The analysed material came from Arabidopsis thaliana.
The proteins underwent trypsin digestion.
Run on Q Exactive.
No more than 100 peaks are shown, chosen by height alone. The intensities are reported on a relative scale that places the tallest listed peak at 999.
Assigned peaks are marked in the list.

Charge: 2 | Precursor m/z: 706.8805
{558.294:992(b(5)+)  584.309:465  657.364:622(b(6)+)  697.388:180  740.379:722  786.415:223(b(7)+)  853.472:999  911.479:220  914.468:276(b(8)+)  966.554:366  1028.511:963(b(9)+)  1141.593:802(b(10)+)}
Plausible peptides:
#1 MVDVLVEQNIVPG (high, 99%)
Elemental formula: C62H105N15O20S; Precursor mass error: +5.9 ppm; Intensity explained: 57%; Bonds covered: 6 of 12